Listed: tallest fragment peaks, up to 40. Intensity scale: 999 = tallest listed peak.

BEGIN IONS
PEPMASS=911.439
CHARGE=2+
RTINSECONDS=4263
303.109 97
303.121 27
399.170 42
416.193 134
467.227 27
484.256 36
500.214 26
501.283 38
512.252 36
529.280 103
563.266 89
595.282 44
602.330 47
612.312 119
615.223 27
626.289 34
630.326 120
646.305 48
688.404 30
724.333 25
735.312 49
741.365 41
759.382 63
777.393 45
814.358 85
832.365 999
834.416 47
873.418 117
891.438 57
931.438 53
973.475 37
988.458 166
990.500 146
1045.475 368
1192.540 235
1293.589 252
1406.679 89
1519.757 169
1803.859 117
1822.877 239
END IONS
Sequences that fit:
1. NGMLLTFGGVPGDSEEAK	confident
Mods: none
Chemical formula: C78H124N20O28S
Calculated monoisotopic mass: 1820.8615 Da
Intensity explained: 85%
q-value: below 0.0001
Order not shown by the fragments: N1-M3, G12-D13, S14-K18
Assignments:
303.109	b_3+
399.170	b_4-NH3+
416.193	b_4+
501.283	a_5+
512.252	b_5-NH3+
529.280	b_5+
563.266	y_5+
602.330	a_6+
612.312	b_6-H2O+
615.223	internal PGDSEE
630.326	b_6+
735.312	y_7+
759.382	b_7-H2O+
777.393	b_7+
814.358	y_8-H2O+
832.365	y_8+
834.416	b_8+
873.418	b_9-H2O+
891.438	b_9+
931.438	y_9+
973.475	b_10-NH3+
988.458	y_10+
990.500	b_10+
1045.475	y_11+
1192.540	y_12+
1293.589	y_13+
1406.679	y_14+
1519.757	y_15+

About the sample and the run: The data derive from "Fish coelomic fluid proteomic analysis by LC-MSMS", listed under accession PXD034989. Protein digestion was performed with trypsin. MS instrument: timsTOF Pro.